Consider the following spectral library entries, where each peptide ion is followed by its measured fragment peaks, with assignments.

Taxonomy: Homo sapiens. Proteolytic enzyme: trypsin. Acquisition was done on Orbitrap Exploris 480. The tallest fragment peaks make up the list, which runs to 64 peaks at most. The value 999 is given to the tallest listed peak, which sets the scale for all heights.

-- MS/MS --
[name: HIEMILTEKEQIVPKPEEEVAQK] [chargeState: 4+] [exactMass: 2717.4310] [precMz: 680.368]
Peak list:
120.081: 239;
129.102: 999 (y1-H2O);
129.113: 78;
130.087: 132 (y1-NH3);
136.076: 186;
143.117: 219;
146.063: 185;
147.113: 296 (y1);
171.113: 106;
173.129: 95;
174.058: 268;
175.120: 139;
197.128: 126;
201.124: 77;
215.138: 225;
223.154: 339 (a2);
226.155: 536;
226.427: 111;
226.458: 625;
228.134: 130;
240.135: 124;
242.150: 150;
251.151: 289 (b2);
258.145: 128 (y2-NH3);
275.208: 78;
303.100: 188;
371.191: 95 (internal EQI);
465.233: 378 (y8++);
485.192: 73;
502.298: 83;
511.231: 162 (b4);
577.806: 151 (y10++);
624.317: 298 (b5);
661.352: 90 (y17+++);
671.328: 149;
671.811: 287;
676.365: 91;
676.855: 251 (b11++);
711.396: 79;
727.388: 83;
733.388: 128 (b12++);
737.401: 205 (b6);
739.405: 77 (y13-NH3++);
769.419: 79;
782.925: 87 (b13++);
783.397: 89;
803.929: 112 (y14-NH3++);
809.407: 87;
812.433: 229 (y14++);
828.444: 73;
832.409: 110 (y7);
838.441: 72 (b7);
864.462: 87;
894.527: 83;
929.457: 551 (y8);
949.489: 84 (b8-H2O);
965.489: 98;
967.496: 84 (b8);
970.504: 77;
995.578: 135;
1003.590: 218;
1123.638: 99;
1154.612: 292 (y10);
1236.713: 75
Conf.: firm

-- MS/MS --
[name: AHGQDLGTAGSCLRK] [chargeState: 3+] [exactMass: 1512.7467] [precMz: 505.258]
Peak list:
120.081: 206;
129.066: 90;
129.102: 636 (y1-H2O);
130.087: 80 (y1-NH3);
136.076: 329;
136.087: 79;
143.118: 140;
145.097: 61;
147.113: 112 (y1);
169.134: 166;
171.077: 96;
171.114: 74;
175.119: 163;
192.077: 69;
197.129: 137;
201.124: 97;
209.103: 386 (b2);
212.104: 64;
215.139: 180;
226.445: 578;
248.161: 76;
272.171: 66;
297.654: 70;
301.115: 95 (internal GQD);
303.671: 61 (y5++);
332.183: 108 (y6++);
367.702: 230 (y7++);
368.193: 90;
390.686: 68 (b8++);
393.693: 60;
403.204: 136;
425.588: 107;
473.268: 999;
481.574: 63 (y14+++);
485.266: 82;
491.268: 82;
496.271: 83;
499.257: 87 (precursor-H2O+++);
499.721: 84;
509.211: 266 (b5);
516.290: 95;
519.310: 95 (y4);
535.266: 131;
539.818: 119;
549.790: 68;
606.334: 182 (y5);
614.307: 156;
615.299: 62;
622.298: 138 (b6);
637.877: 106;
653.335: 72 (y13++);
662.835: 106;
663.359: 858 (y6);
679.318: 237 (b7);
680.843: 60;
699.341: 70;
734.397: 400 (y7);
746.352: 60;
762.363: 251 (b8-H2O);
780.372: 88 (b8);
781.372: 88 (b8 13C);
835.443: 116 (y8);
892.480: 131 (y9);
1078.633: 73
Conf.: firm

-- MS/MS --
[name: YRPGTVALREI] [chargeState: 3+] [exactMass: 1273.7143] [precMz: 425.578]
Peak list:
120.081: 31;
129.102: 82;
136.075: 141 (immonium Y);
143.118: 32 (internal VA-CO);
155.082: 35 (internal PG);
157.134: 72 (internal AL-CO);
171.113: 29 (internal VA);
172.108: 25;
173.128: 20;
175.119: 63;
185.129: 28 (internal AL);
199.181: 35;
220.143: 20;
226.444: 120;
228.135: 42;
238.120: 32 (internal PGT-H2O);
243.134: 23 (y2-H2O);
253.166: 39;
256.131: 19 (internal PGT);
265.148: 34;
274.153: 68;
278.184: 25;
279.145: 29 (b5-H2O++);
288.153: 61 (b5++);
295.177: 33;
300.682: 27;
301.188: 34 (y5++);
301.676: 23;
303.145: 157 (b2-NH3);
304.153: 41;
314.682: 112;
319.642: 24;
320.175: 110 (b2);
323.688: 110;
324.194: 35;
337.687: 20 (b6++);
341.231: 36 (internal ALR);
400.221: 43 (y3-NH3);
417.246: 217 (y3);
449.596: 21;
470.272: 57 (internal ALRE);
474.245: 80 (b4);
475.254: 27;
480.247: 50;
481.944: 50;
488.283: 101;
492.293: 71;
503.277: 19;
530.331: 475 (y4);
531.255: 41;
544.769: 24;
547.300: 151 (a5);
557.283: 306 (b5-H2O);
575.293: 449 (b5);
589.345: 77;
601.368: 999 (y5);
622.376: 55;
630.338: 26;
646.373: 137 (a6);
674.364: 175 (b6);
700.438: 95 (y6);
717.397: 19;
735.464: 19;
745.402: 31 (b7)
Conf.: firm

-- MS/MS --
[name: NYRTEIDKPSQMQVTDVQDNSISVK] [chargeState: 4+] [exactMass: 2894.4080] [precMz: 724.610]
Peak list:
129.102: 286 (y1-H2O);
143.118: 999;
147.113: 202 (y1);
155.082: 168;
157.097: 134;
171.113: 528;
175.119: 161;
187.072: 148;
201.124: 239;
226.120: 170;
226.451: 807;
229.120: 152;
270.181: 164;
286.141: 129;
333.215: 243 (y3);
555.782: 293;
563.779: 658;
574.293: 278;
592.292: 276;
647.372: 190 (y6);
666.830: 242 (b11++);
685.321: 249;
726.390: 212;
732.354: 211 (b12++);
762.398: 576 (y7);
777.393: 216 (b6);
778.384: 147;
787.375: 204 (b13-H2O++);
791.621: 441;
791.876: 455;
796.373: 314 (b13++);
796.887: 228;
823.913: 149;
838.399: 146;
845.915: 202 (b14++);
858.437: 250;
859.430: 400;
872.446: 171 (y8-H2O);
873.436: 181 (y23+++);
877.900: 191;
885.901: 158;
887.410: 171;
890.461: 350 (y8);
892.425: 368 (b7);
897.438: 139;
916.451: 198;
917.467: 151;
937.475: 189;
942.441: 204;
944.944: 141 (b16-H2O++);
953.955: 513 (b16++);
954.454: 708 (b16++ 13C);
989.514: 225 (y9);
990.490: 168;
990.956: 169;
1013.501: 292;
1014.518: 161;
1018.961: 259;
1020.504: 258 (b8);
1027.461: 181;
1029.499: 577;
1126.551: 234;
1183.581: 174;
1205.595: 130 (y11)
Conf.: firm

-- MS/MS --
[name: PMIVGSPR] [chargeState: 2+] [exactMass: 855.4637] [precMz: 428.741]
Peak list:
120.081: 179;
129.102: 98;
140.053: 67;
143.082: 105;
153.102: 588;
155.082: 137;
171.077: 257;
175.119: 242 (y1);
181.097: 115;
192.395: 66;
201.105: 699 (a2);
215.139: 245;
216.099: 77;
217.133: 695;
218.152: 69;
226.432: 530;
226.463: 999;
229.100: 486 (b2);
232.140: 907;
232.168: 98;
243.135: 183;
245.130: 187;
255.146: 166 (y2-NH3);
271.127: 82;
272.170: 87 (y2);
286.147: 175;
286.645: 314;
289.162: 127;
319.141: 95;
342.185: 232 (b3);
347.168: 257;
361.177: 122;
367.173: 169;
371.681: 346;
390.169: 210;
404.192: 84;
409.190: 101;
416.224: 406 (y4);
426.199: 81;
474.233: 281;
475.235: 304;
501.242: 162;
510.231: 140;
511.289: 80;
512.292: 110;
515.295: 539 (y5);
527.334: 123;
529.273: 95;
541.249: 184;
571.283: 88;
572.286: 136;
587.220: 68;
611.283: 527;
614.330: 249;
628.386: 867 (y6);
629.285: 103;
629.404: 115;
630.303: 122;
697.444: 121;
741.345: 98;
742.355: 212;
758.353: 299;
759.426: 458 (y7);
760.417: 159
Conf.: firm